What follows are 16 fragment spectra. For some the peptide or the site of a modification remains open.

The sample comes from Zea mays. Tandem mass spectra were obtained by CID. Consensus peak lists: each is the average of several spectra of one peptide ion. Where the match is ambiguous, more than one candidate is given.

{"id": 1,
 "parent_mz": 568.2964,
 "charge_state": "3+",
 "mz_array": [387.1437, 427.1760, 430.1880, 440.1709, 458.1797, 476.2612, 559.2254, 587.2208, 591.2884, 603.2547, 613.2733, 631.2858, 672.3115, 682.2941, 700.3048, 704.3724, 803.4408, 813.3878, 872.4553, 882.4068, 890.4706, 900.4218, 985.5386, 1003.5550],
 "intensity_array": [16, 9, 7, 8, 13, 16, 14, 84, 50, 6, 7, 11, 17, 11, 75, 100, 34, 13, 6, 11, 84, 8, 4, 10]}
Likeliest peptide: PSSDAELLSVIDSEIK (0.99)
Fragment matches:
b4: 387.14
a5: 430.19
b5-H2O: 440.17
b5: 458.18
y4: 476.26
a6: 559.23
b6: 587.22
y5: 591.29
a7: 672.31
b7-H2O: 682.29
b7: 700.30
y6: 704.37
y7: 803.44
b8: 813.39
y8-H2O: 872.46
b9-H2O: 882.41
y8: 890.47
b9: 900.42
y9-H2O: 985.54
y9: 1003.56

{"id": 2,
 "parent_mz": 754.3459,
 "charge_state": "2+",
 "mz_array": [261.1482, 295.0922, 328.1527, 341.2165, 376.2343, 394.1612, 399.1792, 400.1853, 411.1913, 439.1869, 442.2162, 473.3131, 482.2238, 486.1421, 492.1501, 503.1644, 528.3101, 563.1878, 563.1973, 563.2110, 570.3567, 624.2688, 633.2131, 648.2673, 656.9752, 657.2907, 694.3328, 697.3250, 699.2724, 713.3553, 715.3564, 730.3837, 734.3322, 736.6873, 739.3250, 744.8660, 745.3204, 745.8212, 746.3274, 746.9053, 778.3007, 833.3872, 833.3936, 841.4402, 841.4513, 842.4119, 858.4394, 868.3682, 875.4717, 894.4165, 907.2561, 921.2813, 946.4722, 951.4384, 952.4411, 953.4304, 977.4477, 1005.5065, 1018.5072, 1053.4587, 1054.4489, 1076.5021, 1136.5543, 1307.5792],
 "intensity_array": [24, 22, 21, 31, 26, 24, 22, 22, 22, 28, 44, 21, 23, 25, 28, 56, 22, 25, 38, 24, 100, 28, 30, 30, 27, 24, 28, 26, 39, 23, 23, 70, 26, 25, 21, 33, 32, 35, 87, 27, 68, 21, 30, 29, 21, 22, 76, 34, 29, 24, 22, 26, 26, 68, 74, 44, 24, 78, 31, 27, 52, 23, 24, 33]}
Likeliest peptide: NSDGEFQC[+57.0215]PVLNK (0.99)
Fragment matches:
y2: 261.15
y4: 473.31
b5-NH3: 486.14
b5: 503.16
y5: 570.36
b6-NH3: 633.21
y12++: 697.33
y6-NH3: 713.36
y6: 730.38
p-H2O++: 745.32
p-NH3++: 745.82
b7: 778.30
y7-NH3: 841.44
y7: 858.44
b8-NH3: 921.28
y8: 1005.51

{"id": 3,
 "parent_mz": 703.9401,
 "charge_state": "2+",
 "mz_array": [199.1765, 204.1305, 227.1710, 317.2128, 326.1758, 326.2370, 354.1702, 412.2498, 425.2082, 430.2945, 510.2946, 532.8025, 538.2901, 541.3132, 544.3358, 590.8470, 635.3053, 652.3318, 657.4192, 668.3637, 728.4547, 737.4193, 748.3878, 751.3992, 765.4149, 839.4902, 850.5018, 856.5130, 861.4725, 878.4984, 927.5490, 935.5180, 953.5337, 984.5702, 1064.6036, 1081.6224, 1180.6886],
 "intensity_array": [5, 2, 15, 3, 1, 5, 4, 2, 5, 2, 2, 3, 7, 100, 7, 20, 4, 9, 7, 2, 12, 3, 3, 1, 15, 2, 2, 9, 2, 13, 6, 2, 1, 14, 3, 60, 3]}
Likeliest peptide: LLVPGAQAINLIGK (0.99)
Fragment matches:
a2: 199.18
y2: 204.13
b2: 227.17
y3: 317.21
b3: 326.24
int. PGAQ: 354.17
int. AINL: 412.25
int. PGAQA: 425.21
y4: 430.29
y11-NH3++: 532.80
int. PGAQAI: 538.29
y11++: 541.31
y5: 544.34
y12++: 590.85
y6: 657.42
y7: 728.45
y8-NH3: 839.49
y8: 856.51
y9: 927.55
y10: 984.57
y11-NH3: 1064.60
y11: 1081.62
y12: 1180.69

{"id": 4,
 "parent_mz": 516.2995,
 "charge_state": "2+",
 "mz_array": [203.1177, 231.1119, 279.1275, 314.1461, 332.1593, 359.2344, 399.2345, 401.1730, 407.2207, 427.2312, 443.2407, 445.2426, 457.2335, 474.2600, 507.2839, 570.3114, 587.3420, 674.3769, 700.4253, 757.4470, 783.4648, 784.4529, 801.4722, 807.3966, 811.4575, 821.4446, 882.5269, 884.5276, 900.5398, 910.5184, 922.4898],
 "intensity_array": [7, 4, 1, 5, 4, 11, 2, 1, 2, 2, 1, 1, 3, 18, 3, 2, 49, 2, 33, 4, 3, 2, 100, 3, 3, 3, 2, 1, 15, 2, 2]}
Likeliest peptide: MVTIIDLAR (0.99)
Fragment matches:
a2: 203.12
b2: 231.11
b3-H2O: 314.15
b3: 332.16
y3: 359.23
b4-H2O: 427.23
int. TIID: 443.24
b4: 445.24
y4-NH3: 457.23
y4: 474.26
p-H2O++: 507.28
y5-NH3: 570.31
y5: 587.34
y6: 700.43
y7-H2O: 783.46
y7-NH3: 784.45
y7: 801.47
y8-H2O: 882.53
y8: 900.54

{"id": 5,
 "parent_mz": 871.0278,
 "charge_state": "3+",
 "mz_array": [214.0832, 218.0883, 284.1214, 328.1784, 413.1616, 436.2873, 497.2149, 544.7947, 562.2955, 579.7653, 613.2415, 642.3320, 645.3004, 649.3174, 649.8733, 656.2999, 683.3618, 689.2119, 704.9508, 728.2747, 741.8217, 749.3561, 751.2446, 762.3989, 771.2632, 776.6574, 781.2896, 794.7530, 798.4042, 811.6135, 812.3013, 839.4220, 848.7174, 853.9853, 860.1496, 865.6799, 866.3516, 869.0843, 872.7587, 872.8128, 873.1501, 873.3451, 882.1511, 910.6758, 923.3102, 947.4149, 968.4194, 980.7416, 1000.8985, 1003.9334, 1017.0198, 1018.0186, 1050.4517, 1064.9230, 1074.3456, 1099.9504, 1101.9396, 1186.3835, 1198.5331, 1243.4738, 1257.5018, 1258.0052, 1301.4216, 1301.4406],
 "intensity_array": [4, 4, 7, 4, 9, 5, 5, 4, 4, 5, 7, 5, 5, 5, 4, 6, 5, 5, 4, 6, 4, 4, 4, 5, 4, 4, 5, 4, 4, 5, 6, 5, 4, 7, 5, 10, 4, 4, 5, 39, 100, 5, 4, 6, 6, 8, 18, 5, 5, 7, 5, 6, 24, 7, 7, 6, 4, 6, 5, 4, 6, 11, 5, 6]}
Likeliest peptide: PADEAEDDDDLDLFGDETEEDKK (0.90)
Fragment matches:
b3: 284.12
b4: 413.16
y8++: 497.21
b6: 613.24
b7: 728.27
y6: 749.36
y20+++: 776.66
y9: 1050.45
y19++: 1099.95
y22++: 1257.50
y22++ 13C: 1258.01
b12: 1301.44

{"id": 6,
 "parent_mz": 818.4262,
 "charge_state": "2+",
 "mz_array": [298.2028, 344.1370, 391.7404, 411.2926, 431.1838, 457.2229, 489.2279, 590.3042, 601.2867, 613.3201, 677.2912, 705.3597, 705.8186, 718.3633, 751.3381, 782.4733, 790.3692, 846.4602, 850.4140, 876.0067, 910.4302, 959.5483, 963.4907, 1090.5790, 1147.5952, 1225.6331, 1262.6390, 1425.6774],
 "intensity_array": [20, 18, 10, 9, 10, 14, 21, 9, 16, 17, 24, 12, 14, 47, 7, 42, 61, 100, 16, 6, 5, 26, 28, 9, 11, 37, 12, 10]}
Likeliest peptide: PLYDGMIPAFDVLGK (0.90)
Fragment matches:
int. PAFD: 431.18
b4: 489.23
b6: 677.29
b7: 790.37
y8: 846.46
y9: 959.55
y10: 1090.58
y11: 1147.60
y12: 1262.64
y13: 1425.68

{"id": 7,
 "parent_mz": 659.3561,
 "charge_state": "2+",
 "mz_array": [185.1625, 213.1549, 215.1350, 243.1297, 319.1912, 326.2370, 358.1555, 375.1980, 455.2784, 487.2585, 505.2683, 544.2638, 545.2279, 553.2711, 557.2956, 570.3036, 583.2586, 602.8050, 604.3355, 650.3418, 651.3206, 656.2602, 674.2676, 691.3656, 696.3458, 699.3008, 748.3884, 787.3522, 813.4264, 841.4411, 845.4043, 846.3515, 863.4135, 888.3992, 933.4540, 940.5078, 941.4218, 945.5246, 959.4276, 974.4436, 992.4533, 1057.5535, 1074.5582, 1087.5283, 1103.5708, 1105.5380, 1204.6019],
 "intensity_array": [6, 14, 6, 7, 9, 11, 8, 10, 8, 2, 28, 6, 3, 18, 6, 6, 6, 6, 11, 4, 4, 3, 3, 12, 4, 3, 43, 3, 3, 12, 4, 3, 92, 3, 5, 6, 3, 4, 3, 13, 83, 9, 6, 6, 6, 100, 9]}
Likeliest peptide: LVLEDGSVWTAK (0.99)
Fragment matches:
a2: 185.16
b2: 213.15
int. LE-CO: 215.14
int. LE: 243.13
y3: 319.19
b3: 326.24
int. LED: 358.16
b4: 455.28
y4-H2O: 487.26
y4: 505.27
y10-H2O++: 544.26
y10++: 553.27
b5: 570.30
y11++: 602.81
y5: 604.34
p-H2O++: 650.34
y6: 691.37
b7-H2O: 696.35
y7: 748.39
b8: 813.43
y8-H2O: 845.40
y8: 863.41
y9-H2O: 974.44
y9: 992.45
y10-H2O: 1087.53
y10: 1105.54
y11: 1204.60

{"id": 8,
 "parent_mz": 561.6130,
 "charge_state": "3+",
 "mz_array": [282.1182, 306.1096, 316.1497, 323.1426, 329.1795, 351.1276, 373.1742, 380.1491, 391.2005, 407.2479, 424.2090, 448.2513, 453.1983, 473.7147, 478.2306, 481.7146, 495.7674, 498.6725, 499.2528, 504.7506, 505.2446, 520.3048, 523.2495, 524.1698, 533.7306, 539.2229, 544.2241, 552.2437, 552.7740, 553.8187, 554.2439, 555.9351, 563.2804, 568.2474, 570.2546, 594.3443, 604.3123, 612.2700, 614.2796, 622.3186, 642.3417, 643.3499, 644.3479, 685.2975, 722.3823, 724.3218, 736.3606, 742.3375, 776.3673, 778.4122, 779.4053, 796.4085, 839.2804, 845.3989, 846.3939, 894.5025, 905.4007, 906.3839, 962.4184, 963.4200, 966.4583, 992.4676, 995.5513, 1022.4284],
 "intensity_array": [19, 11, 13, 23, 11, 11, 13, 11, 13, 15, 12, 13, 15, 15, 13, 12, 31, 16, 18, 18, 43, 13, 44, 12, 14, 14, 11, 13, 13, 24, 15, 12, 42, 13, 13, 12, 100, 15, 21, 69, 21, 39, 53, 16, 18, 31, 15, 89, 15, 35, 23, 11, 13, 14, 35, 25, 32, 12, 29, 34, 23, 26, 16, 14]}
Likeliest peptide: NHAVTVVGYGAN[+0.9840]ASGHK (0.99)
Fragment matches:
int. SGH: 282.12
b3-NH3: 306.11
b3: 323.14
y9++: 453.20
y10++: 481.71
y5: 499.25
b5-H2O: 505.24
b5: 523.25
p-NH3+++: 555.94
b6-H2O: 604.31
y6: 614.28
b6: 622.32
y8-H2O: 724.32
y8: 742.34
y16-NH3++: 776.37
b8: 778.41
b8 13C: 779.41
y9: 905.40
y10: 962.42
y10 13C: 963.42

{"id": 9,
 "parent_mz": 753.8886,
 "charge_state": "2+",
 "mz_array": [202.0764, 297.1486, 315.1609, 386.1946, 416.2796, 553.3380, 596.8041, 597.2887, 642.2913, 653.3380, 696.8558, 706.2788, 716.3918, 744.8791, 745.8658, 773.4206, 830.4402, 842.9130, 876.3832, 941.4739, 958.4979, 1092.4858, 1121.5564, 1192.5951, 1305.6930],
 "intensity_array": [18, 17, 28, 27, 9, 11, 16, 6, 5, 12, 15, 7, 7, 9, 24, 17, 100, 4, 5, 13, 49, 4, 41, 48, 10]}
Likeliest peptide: NSIAYQGGYHVGLK (0.99)
Fragment matches:
b2: 202.08
b3-H2O: 297.15
b3: 315.16
b4: 386.19
y4: 416.28
y5: 553.34
y11++: 596.80
y12++: 653.34
y13++: 696.86
y6: 716.39
p-H2O++: 744.88
y7: 773.42
y8: 830.44
y9-NH3: 941.47
y9: 958.50
y10: 1121.56
y11: 1192.60
y12: 1305.69

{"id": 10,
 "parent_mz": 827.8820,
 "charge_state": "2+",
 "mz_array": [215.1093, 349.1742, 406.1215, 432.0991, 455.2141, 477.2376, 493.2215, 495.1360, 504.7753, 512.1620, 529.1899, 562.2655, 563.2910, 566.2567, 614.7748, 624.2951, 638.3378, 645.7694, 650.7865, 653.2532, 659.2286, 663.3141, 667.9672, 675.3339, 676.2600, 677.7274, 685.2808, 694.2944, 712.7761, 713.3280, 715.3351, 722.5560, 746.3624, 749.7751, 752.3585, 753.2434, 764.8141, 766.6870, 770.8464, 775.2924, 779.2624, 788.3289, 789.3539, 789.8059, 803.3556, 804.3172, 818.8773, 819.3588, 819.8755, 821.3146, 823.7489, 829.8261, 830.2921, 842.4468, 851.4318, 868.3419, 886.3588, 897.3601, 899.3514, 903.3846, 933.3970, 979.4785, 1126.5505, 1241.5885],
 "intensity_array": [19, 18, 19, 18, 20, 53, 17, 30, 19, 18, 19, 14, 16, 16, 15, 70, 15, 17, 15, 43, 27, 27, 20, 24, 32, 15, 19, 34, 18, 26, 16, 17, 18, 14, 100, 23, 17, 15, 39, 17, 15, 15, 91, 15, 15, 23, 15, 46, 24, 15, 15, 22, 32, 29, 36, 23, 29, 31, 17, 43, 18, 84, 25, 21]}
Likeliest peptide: NN[+0.9840]GQNFQVQFQSSR (0.70); else N[+0.9840]NGQNFQVQFQSSR (0.20); else NNGQN[+0.9840]FQVQFQSSR (0.10)
Localization is not certain.
Fragment matches (first sequence):
y3: 349.17
y4: 477.24
b5-NH3: 512.16
b5: 529.19
y5: 624.30
b6-NH3: 659.23
b6: 676.26
y12++: 713.33
y6: 752.36
y13++: 770.85
b7: 804.32
p-H2O++: 818.88
p-NH3++: 819.36
y7: 851.43
b8-NH3: 886.36
b8: 903.38
y8: 979.48
y9: 1126.55

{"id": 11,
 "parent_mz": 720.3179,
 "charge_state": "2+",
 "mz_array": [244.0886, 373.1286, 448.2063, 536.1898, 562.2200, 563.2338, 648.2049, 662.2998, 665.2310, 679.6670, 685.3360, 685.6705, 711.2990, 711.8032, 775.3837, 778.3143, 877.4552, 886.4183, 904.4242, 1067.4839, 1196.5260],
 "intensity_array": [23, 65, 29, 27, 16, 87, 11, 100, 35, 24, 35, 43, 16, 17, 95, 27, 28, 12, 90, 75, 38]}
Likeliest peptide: NEEYELVDGSER (0.99)
Fragment matches:
b2: 244.09
b3: 373.13
y4: 448.21
b4: 536.19
y5: 563.23
b5-NH3: 648.20
y6: 662.30
b5: 665.23
p-H2O++: 711.30
p-H2O++ 13C: 711.80
y7: 775.38
b6: 778.31
y8-H2O: 886.42
y8: 904.42
y9: 1067.48
y10: 1196.53

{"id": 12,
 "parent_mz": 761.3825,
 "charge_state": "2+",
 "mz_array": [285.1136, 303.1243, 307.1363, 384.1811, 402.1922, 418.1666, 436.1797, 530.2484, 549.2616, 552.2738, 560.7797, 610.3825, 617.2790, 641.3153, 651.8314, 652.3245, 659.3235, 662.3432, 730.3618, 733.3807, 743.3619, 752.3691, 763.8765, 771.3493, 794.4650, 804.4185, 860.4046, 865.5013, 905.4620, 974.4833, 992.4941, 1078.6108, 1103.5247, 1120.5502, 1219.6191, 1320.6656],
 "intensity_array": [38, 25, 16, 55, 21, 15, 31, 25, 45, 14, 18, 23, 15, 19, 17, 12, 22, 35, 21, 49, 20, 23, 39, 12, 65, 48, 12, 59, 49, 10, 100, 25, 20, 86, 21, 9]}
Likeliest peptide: NSTVQSTAALIEC[+57.0215]K (0.99)
Fragment matches:
b3-H2O: 285.11
b3: 303.12
y2: 307.14
b4-H2O: 384.18
b4: 402.19
y3-H2O: 418.17
y3: 436.18
b5: 530.25
y4: 549.26
y10++: 560.78
b6: 617.28
y12-H2O++: 651.83
y12-NH3++: 652.32
y5: 662.34
y6: 733.38
p-H2O++: 752.37
b8-H2O: 771.35
y7: 804.42
b9: 860.40
y8: 905.46
y9-H2O: 974.48
y9: 992.49
y10-NH3: 1103.52
y10: 1120.55
y11: 1219.62
y12: 1320.67

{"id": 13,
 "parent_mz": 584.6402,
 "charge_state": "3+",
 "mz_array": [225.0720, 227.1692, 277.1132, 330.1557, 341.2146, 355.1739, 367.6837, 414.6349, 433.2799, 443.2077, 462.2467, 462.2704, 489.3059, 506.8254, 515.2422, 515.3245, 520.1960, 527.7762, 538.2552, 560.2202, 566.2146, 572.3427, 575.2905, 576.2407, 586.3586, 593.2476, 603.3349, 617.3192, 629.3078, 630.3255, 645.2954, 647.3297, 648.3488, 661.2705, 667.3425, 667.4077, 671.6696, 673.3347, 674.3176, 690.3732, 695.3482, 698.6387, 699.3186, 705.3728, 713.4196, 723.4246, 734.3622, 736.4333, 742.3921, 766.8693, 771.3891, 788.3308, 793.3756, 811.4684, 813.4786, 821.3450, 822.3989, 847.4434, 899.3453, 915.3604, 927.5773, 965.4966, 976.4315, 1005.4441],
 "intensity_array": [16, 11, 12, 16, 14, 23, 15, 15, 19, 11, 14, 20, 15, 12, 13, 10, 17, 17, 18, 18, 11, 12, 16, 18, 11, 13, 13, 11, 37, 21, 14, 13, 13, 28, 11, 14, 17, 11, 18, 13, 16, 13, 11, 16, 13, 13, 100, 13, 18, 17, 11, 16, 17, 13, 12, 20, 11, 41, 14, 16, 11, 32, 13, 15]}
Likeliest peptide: LLYAEDSLISNAVSEK (0.90)
Fragment matches:
b2: 227.17
y7++: 367.68
y4: 462.25
y6: 647.33
y7: 734.36
y8: 847.44

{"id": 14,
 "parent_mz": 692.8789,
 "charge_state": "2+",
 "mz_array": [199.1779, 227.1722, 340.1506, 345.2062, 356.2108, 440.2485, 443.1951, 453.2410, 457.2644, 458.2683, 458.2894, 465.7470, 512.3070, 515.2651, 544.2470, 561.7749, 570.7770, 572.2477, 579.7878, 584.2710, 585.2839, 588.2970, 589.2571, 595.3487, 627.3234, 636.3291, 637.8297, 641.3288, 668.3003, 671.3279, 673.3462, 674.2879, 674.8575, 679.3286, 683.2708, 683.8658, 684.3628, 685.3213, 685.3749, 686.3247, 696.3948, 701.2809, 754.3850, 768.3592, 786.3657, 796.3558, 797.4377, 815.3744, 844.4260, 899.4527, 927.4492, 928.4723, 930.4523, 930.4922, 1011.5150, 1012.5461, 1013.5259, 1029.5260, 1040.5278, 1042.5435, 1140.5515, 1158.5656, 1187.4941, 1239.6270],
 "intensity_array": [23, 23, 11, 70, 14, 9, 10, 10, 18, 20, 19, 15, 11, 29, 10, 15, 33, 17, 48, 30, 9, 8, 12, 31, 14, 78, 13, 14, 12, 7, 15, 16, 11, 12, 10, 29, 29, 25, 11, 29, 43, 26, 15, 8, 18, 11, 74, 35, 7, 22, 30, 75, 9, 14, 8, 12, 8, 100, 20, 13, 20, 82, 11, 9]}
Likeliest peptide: LLETMTTHLPTK (0.99)
Fragment matches:
a2: 199.18
b2: 227.17
int. TTH: 340.15
y3: 345.21
b3: 356.21
int. TTHL: 453.24
b4: 457.26
y4: 458.29
y9++: 515.27
y10-H2O++: 570.78
y10++: 579.79
b5: 588.30
y5: 595.35
y11-H2O++: 627.32
y11++: 636.33
b6-H2O: 671.33
p-H2O++: 683.87
p-NH3++: 684.36
y6: 696.39
y7: 797.44
a8: 899.45
b8: 927.45
y8: 928.47
y9-H2O: 1011.52
a9: 1012.55
y9: 1029.53
b9: 1040.53
y10-H2O: 1140.55
y10: 1158.57

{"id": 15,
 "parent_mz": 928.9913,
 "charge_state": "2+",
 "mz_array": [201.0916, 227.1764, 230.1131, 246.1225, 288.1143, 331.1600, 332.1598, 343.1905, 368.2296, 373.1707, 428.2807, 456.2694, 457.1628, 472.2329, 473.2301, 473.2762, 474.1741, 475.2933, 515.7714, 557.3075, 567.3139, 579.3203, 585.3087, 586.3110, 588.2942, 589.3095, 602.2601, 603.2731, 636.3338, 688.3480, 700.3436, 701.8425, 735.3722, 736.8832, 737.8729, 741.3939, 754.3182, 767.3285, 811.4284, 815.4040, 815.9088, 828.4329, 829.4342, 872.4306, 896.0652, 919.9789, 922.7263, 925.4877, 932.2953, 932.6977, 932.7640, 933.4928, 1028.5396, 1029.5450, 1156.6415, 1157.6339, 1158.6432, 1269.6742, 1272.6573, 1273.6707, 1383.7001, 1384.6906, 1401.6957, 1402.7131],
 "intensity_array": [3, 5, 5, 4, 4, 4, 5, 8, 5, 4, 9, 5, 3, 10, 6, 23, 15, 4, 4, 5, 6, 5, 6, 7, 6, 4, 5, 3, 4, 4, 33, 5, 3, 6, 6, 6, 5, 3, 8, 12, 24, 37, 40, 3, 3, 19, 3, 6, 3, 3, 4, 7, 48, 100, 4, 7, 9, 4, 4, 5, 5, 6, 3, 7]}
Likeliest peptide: LISAAEDKPPFVDLAN[+0.9840]R (0.99)
Fragment matches:
b2: 227.18
int. SAA: 230.11
int. ISAA: 343.19
int. EDK: 373.17
a5: 428.28
b5: 456.27
b6-H2O: 567.31
y10++: 579.32
b6: 585.31
y5: 589.31
y6: 688.35
b7: 700.34
y13++: 736.88
b8-NH3: 811.43
y15++: 815.91
b8: 828.43
y16++: 872.43
p-H2O++: 919.98
b9: 925.49
y9: 1029.55
y10: 1157.63
y10 13C: 1158.64
y11: 1272.66
y11 13C: 1273.67
b13: 1383.70
y12-NH3: 1384.69
y12: 1401.70

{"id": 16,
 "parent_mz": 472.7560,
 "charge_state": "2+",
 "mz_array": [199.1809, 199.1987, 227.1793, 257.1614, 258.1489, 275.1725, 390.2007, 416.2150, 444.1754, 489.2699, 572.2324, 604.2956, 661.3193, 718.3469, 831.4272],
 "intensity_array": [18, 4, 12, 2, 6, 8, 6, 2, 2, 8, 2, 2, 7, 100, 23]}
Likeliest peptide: LLGGDVDQK (0.99)
Fragment matches:
a2: 199.18
b2: 227.18
y2-H2O: 257.16
y2-NH3: 258.15
y2: 275.17
y3: 390.20
y8++: 416.22
y4: 489.27
y5: 604.30
y6: 661.32
y7: 718.35
y8: 831.43